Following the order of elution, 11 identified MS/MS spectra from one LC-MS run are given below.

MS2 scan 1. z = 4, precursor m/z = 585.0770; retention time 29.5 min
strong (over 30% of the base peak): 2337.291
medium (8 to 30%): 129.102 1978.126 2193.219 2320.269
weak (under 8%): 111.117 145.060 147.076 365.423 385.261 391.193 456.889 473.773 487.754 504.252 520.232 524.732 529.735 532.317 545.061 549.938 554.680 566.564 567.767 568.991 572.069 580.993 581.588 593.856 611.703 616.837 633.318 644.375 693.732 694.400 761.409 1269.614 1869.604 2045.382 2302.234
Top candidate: GSNTFSRTTKAVVVKKIETRD
Assignment confidence: good, 90%
Matched intensity: 20%
Identified fragments: [(145.06, "b2"), (391.19, "y3"), (520.23, "y4"), (568.99, "b16+++"), (593.86, "y10++"), (633.32, "y5"), (693.73, "y18+++"), (761.41, "y6"), (1978.13, "y17"), (2193.22, "y19")]

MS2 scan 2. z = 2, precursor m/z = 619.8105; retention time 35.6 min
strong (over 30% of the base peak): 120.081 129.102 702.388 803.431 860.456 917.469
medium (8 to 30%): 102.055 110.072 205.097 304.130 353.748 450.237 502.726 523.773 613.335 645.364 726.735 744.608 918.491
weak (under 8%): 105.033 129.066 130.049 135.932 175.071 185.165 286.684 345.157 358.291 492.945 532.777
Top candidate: SSFGGTGGGSVRIG
Assignment confidence: good, 90%
Matched intensity: 65%
Identified fragments: [(120.08, "imm(F)"), (175.07, "b2"), (205.10, "internal-FG"), (304.13, "b3-H2O"), (450.24, "y11-H2O++"), (523.77, "y12-H2O++"), (532.78, "y12++"), (645.36, "y7"), (702.39, "y8"), (803.43, "y9"), (860.46, "y10"), (917.47, "y11")]

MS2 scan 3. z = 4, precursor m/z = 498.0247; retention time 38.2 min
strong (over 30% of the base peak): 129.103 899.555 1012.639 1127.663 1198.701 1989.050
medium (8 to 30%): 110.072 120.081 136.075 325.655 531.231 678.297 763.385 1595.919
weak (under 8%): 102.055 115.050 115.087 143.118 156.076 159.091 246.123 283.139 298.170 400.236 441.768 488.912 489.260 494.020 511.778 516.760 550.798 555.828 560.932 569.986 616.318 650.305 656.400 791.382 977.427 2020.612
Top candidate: [Gln->pyro-Glu]-QGPQHFIADLSKKQRPR
Assignment confidence: good, 90%
Matched intensity: 65%
Identified fragments: [(110.07, "imm(H)"), (120.08, "imm(F)"), (283.14, "internal-GPQ"), (400.24, "y10+++"), (441.77, "y7-NH3++"), (531.23, "b5"), (555.83, "y9-NH3++"), (650.31, "a6"), (656.40, "y11++"), (678.30, "b6"), (763.39, "a7"), (791.38, "b7"), (899.56, "y7"), (1012.64, "y8"), (1127.66, "y9"), (1198.70, "y10"), (1595.92, "y13")]

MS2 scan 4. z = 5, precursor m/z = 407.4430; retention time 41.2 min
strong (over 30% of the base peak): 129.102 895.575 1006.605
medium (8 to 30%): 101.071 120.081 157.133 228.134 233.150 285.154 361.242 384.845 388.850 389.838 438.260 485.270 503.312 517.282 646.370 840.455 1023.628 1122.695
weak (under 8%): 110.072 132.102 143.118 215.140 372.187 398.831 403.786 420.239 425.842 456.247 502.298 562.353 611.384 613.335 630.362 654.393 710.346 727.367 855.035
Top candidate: INKEIQNAVQGVKHIKTL
Assignment confidence: firm, 99%
Matched intensity: 59%
Identified fragments: [(101.07, "imm(Q)"), (110.07, "imm(H)"), (132.10, "y1"), (215.14, "y2-H2O"), (228.13, "b2"), (233.15, "y2"), (285.15, "internal-NAV"), (361.24, "y3"), (372.19, "internal-NKE"), (456.25, "b8++"), (485.27, "b4"), (503.31, "y9-H2O++"), (611.38, "y5"), (654.39, "y12++"), (840.46, "b7"), (895.58, "y8"), (1006.61, "y9-NH3"), (1023.63, "y9"), (1122.70, "y10")]

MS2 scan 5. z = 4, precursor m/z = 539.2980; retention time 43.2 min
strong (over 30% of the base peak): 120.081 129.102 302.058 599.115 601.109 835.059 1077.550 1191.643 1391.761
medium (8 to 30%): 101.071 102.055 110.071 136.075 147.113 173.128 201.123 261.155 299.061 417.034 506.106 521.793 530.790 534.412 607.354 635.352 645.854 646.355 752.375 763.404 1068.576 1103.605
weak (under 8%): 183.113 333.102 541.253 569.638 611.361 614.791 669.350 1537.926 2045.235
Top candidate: KKGSSFQTVSALFRENLNK
Assignment confidence: good, 90%
Matched intensity: 40%
Identified fragments: [(101.07, "imm(Q)"), (102.06, "imm(E)"), (120.08, "imm(F)"), (129.10, "b2++"), (147.11, "y1"), (261.16, "y2"), (607.35, "a6"), (635.35, "b6"), (645.85, "y11++"), (763.40, "b7"), (1191.64, "y10"), (1391.76, "y12")]

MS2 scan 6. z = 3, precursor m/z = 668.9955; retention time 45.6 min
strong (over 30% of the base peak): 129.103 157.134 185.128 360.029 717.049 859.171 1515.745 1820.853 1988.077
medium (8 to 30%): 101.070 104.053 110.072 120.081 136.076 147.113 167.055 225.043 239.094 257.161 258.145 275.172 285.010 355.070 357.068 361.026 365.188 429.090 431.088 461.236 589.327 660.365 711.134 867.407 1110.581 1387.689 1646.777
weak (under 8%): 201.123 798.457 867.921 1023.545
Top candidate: ALSSMGANYSSYLAKADQK
Assignment confidence: firm, 99%
Matched intensity: 54%
Identified fragments: [(101.07, "imm(Q)"), (104.05, "imm(M)"), (129.10, "y1-H2O"), (136.08, "imm(Y)"), (147.11, "y1"), (157.13, "a2"), (185.13, "b2"), (201.12, "internal-LS"), (257.16, "y2-H2O"), (258.15, "y2-NH3"), (275.17, "y2"), (461.24, "y4"), (589.33, "y5"), (660.37, "y6"), (867.41, "y16++"), (1023.55, "y9"), (1110.58, "y10"), (1387.69, "y12"), (1515.75, "y14"), (1646.78, "y15"), (1820.85, "y17")]

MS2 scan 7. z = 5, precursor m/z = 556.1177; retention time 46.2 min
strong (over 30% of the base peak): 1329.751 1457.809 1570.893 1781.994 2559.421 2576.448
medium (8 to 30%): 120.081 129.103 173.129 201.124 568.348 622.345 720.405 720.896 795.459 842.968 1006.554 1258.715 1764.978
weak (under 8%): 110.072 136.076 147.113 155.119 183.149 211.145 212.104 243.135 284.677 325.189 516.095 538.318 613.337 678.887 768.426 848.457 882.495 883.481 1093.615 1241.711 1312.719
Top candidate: LSPLKLEVDPNIQAVRTQEKEQIK
Assignment confidence: good, 90%
Matched intensity: 80%
Identified fragments: [(129.10, "y1-H2O"), (147.11, "y1"), (173.13, "a2"), (183.15, "internal-PL-CO"), (201.12, "b2"), (211.15, "internal-PL"), (212.10, "internal-PN"), (243.14, "internal-LE"), (325.19, "internal-PNI"), (516.10, "y22^5"), (720.41, "y12-H2O++"), (720.90, "y12-NH3++"), (842.97, "y14++"), (882.50, "y15-H2O++"), (1258.72, "y10"), (1312.72, "y11-NH3"), (1329.75, "y11"), (1457.81, "y12"), (1570.89, "y13"), (1764.98, "y15-NH3"), (1781.99, "y15"), (2559.42, "y22-NH3"), (2576.45, "y22")]

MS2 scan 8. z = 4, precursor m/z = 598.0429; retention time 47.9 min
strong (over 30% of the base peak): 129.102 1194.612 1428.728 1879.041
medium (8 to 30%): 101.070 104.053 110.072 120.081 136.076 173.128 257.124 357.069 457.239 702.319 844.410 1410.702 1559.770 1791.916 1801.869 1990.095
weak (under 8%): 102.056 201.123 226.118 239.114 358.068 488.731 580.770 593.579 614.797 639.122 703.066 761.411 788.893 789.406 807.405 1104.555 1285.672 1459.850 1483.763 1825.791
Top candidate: KLLEGEESRLESGMQNMSIHT
Assignment confidence: good, 90%
Matched intensity: 47%
Identified fragments: [(101.07, "imm(Q)"), (102.06, "y1-H2O"), (104.05, "imm(M)"), (110.07, "imm(H)"), (173.13, "internal-SI-CO"), (201.12, "internal-SI"), (239.11, "y2-H2O"), (257.12, "y2"), (457.24, "y4"), (702.32, "y6"), (844.41, "b15++"), (1428.73, "b13"), (1559.77, "b14"), (1801.87, "b16")]

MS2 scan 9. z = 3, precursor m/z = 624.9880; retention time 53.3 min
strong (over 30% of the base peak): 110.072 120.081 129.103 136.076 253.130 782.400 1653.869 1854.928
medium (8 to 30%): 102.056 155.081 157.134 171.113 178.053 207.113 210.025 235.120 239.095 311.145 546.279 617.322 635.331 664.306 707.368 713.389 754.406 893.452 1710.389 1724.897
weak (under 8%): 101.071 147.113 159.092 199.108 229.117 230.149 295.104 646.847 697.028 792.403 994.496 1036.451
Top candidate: RMFLSFPTTKTYFPH
Assignment confidence: firm, 99%
Matched intensity: 53%
Identified fragments: [(110.07, "imm(H)"), (120.08, "imm(F)"), (136.08, "imm(Y)"), (171.11, "internal-PT-CO"), (199.11, "internal-PT"), (230.15, "internal-TK"), (235.12, "y2-H2O"), (253.13, "y2"), (546.28, "y9++"), (617.32, "b5-H2O"), (635.33, "b5"), (646.85, "b11-H2O++"), (664.31, "y5"), (754.41, "a6"), (782.40, "b6"), (792.40, "y6"), (893.45, "y7"), (994.50, "y8")]

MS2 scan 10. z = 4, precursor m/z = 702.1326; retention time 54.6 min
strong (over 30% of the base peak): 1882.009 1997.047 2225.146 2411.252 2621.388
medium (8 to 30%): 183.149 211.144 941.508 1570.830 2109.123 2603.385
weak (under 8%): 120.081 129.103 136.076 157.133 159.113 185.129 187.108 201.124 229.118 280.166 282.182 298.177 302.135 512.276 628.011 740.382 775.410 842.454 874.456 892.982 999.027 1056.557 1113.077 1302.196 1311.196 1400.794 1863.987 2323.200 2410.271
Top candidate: LAPLSVDIDPTIQQVRQEEREQIK
Assignment confidence: good, 90%
Matched intensity: 89%
Identified fragments: [(129.10, "y1-H2O"), (157.13, "a2"), (159.11, "internal-SV-CO"), (183.15, "internal-PL-CO"), (185.13, "b2"), (187.11, "internal-SV"), (201.12, "internal-LS"), (211.14, "internal-PL"), (229.12, "internal-DI"), (280.17, "internal-PLS-H2O"), (282.18, "b3"), (298.18, "internal-PLS"), (302.14, "internal-SVD"), (628.01, "y15+++"), (775.41, "y19+++"), (842.45, "y13++"), (892.98, "y14++"), (941.51, "y15++"), (999.03, "y16++"), (1113.08, "y18++"), (1302.20, "y22-H2O++"), (1311.20, "y22++"), (1570.83, "y12"), (1863.99, "y15-H2O"), (1882.01, "y15"), (1997.05, "y16"), (2225.15, "y18"), (2411.25, "y20"), (2603.39, "y22-H2O"), (2621.39, "y22")]

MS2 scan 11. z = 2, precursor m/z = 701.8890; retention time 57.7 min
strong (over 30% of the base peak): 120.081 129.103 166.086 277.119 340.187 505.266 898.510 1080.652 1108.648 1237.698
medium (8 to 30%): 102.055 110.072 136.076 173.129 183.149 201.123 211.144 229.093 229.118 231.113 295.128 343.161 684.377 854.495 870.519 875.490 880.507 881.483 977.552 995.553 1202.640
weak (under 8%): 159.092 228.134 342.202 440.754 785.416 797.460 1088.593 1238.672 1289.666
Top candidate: LSNNVRLTPLEF
Assignment confidence: firm, 99%
Matched intensity: 80%
Identified fragments: [(102.06, "imm(E)"), (120.08, "imm(F)"), (166.09, "y1"), (173.13, "a2"), (183.15, "internal-PL-CO"), (201.12, "b2"), (211.14, "internal-PL"), (229.09, "internal-NN"), (277.12, "y2-H2O"), (295.13, "y2"), (340.19, "internal-PLE"), (440.75, "b8-H2O++"), (505.27, "y4"), (684.38, "b6"), (797.46, "b7"), (870.52, "a8"), (875.49, "y7"), (880.51, "b8-H2O"), (881.48, "b8-NH3"), (898.51, "b8"), (977.55, "b9-H2O"), (995.55, "b9"), (1080.65, "a10"), (1088.59, "y9"), (1108.65, "b10"), (1202.64, "y10"), (1237.70, "b11"), (1289.67, "y11")]

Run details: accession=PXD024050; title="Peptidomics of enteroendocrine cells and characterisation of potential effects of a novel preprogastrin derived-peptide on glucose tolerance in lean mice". organism=Mus musculus. Measurement was carried out with no protease digestion. Acquisition instrument: Q Exactive.